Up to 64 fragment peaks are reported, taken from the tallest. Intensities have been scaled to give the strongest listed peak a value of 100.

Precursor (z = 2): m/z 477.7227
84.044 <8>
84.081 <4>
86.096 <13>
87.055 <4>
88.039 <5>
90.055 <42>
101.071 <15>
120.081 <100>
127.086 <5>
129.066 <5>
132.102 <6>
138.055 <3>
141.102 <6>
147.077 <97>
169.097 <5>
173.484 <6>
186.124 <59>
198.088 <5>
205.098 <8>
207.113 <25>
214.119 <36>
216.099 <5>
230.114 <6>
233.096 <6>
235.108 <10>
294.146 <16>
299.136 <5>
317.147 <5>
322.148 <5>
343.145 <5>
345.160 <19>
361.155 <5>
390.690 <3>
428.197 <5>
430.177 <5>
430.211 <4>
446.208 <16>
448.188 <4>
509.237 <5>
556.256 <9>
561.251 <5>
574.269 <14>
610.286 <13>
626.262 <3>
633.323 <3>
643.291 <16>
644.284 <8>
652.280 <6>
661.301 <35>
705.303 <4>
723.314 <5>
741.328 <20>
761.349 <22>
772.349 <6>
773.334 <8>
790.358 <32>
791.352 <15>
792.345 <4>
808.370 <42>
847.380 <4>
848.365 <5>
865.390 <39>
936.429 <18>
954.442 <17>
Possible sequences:
1) NVMTQSFGA [very high, 99%]
Modifications: none
Formula: C40H63N11O14S
Monoisotopic mass: 953.4277 Da
Mass error: +3.3 ppm
Intensity explained: 82%
Bond coverage: 7 of 8
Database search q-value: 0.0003
Protein match: Clathrin interactor 1 (CLINT1, Q14677)
Location: 517-525
Taxon: Homo sapiens
Observed mass: 953.431 Da
Residues whose order the peaks leave open: N1-V2
Peak labels:
90.055,y1
147.077,y2
294.146,y3
509.237,y5
610.286,y6
741.328,y7
214.119,b2
345.160,b3
446.208,b4
574.269,b5
661.301,b6
808.370,b7
865.390,b8
129.066,y2-H2O
723.314,y7-H2O
428.197,b4-H2O
556.256,b5-H2O
643.291,b6-H2O
790.358,b7-H2O
847.380,b8-H2O
848.365,b8-NH3
87.055,a1
186.124,a2
954.442,parent
198.088,int QS-H2O
205.098,int FG
207.113,int SF-CO
216.099,int QS
230.114,int TQ
233.096,int MT
235.108,int SF
299.136,int TQS-H2O
317.147,int TQS
343.145,int MTQ-H2O
361.155,int MTQ
448.188,int MTQS
84.044,imm(Q-NH3)
101.071,imm(Q)
120.081,imm(F)

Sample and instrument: The material is from Homo sapiens. The sample: run type: fraction series; strain: SK-N-MC expressing HLA-A*02:01; material: cells; health: Ewing sarcoma; treatment: untreated; extract: HLA class I peptides (bb7.2 immunoprecipitation); fraction: 7. The peptides went into the measurement without being digested by a protease. Recorded on Orbitrap Fusion.